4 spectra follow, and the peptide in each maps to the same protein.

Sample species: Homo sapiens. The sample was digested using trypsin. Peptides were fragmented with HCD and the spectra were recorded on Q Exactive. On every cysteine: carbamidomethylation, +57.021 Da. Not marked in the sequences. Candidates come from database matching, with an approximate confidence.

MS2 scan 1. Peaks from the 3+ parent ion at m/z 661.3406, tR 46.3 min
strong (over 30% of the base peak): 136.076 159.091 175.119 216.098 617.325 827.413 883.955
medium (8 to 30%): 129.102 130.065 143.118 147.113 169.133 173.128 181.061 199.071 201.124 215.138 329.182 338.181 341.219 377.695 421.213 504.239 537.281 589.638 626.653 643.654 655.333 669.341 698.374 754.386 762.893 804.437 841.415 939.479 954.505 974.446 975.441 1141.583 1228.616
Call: SQLEEGREVLSHLQ(deam)AQ(deam)R
Chance of being right: 95%
Fragment ions:
| m/z | ion |
|---|---|
| 175.119 | y1 |
| 504.239 | y4 |
| 617.325 | y5 |
| 754.386 | y6 |
| 377.695 | y6^2 |
| 841.415 | y7 |
| 421.213 | y7^2 |
| 954.505 | y8 |
| 698.374 | y12^2 |
| 762.893 | y13^2 |
| 827.413 | y14^2 |
| 883.955 | y15^2 |
| 589.638 | y15^3 |
| 216.098 | b2 |
| 329.182 | b3 |
| 1141.583 | b10 |
| 1228.616 | b11 |
| 939.479 | y16-NH3^2 |
| 199.071 | b2-NH3 |
| 655.333 | parent-H2O^3 |
| 173.128 | internal LS-CO |
| 201.124 | internal LS |
| 338.181 | internal LSH |

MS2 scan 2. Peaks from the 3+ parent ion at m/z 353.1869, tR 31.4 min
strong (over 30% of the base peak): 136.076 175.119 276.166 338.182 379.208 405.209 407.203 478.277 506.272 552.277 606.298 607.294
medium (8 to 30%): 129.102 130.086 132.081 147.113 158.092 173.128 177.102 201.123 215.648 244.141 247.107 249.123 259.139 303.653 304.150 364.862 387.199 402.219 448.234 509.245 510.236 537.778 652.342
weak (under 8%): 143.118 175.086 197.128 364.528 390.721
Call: RSYVFQ(deam)TR
Chance of being right: 99%
Fragment ions:
| m/z | ion |
|---|---|
| 175.119 | y1 |
| 276.166 | y2 |
| 405.209 | y3 |
| 552.277 | y4 |
| 244.141 | b2 |
| 407.203 | b3 |
| 506.272 | b4 |
| 158.092 | y1-NH3 |
| 259.139 | y2-NH3 |
| 387.199 | y3-H2O |
| 379.208 | a3 |
| 478.277 | a4 |
| 136.076 | Imm-Y |

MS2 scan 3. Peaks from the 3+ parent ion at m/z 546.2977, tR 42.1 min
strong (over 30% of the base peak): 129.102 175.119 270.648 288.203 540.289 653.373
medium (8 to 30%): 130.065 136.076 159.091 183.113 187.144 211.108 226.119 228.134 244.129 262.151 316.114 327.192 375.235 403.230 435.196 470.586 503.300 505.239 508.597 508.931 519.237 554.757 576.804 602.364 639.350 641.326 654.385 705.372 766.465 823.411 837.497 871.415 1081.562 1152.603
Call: LNKEADEALLHN(deam)LR
Chance of being right: 99%
Fragment ions:
| m/z | ion |
|---|---|
| 175.119 | y1 |
| 288.203 | y2 |
| 403.230 | y3 |
| 540.289 | y4 |
| 270.648 | y4^2 |
| 653.373 | y5 |
| 327.192 | y5^2 |
| 766.465 | y6 |
| 837.497 | y7 |
| 1081.562 | y9 |
| 1152.603 | y10 |
| 576.804 | y10^2 |
| 641.326 | y11^2 |
| 705.372 | y12^2 |
| 470.586 | y12^3 |
| 508.597 | y13^3 |
| 228.134 | b2 |
| 871.415 | b8 |
| 211.108 | b2-NH3 |
| 316.114 | internal EAD |
| 508.931 | y13^3+i |

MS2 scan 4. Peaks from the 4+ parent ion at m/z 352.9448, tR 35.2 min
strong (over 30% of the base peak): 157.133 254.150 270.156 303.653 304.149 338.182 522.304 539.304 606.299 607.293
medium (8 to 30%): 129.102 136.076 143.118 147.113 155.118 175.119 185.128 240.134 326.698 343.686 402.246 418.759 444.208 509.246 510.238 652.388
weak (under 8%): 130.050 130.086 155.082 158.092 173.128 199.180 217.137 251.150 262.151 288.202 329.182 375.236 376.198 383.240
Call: KEADEALLHNLR
Chance of being right: 99%
Fragment ions:
| m/z | ion |
|---|---|
| 175.119 | y1 |
| 288.202 | y2 |
| 402.246 | y3 |
| 539.304 | y4 |
| 270.156 | y4^2 |
| 652.388 | y5 |
| 326.698 | y5^2 |
| 383.240 | y6^2 |
| 418.759 | y7^2 |
| 329.182 | b3 |
| 444.208 | b4 |
| 158.092 | y1-NH3 |
| 240.134 | b2-H2O |

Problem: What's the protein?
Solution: Filensin (BFSP1, Q12934).

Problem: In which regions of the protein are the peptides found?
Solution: RSYVFQTR (4-11), LNKEADEALLHNLR (144-157), KEADEALLHNLR (146-157), SQLEEGREVLSHLQAQR (223-239).

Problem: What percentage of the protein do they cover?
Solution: A total of 39 of 665 residues (6%).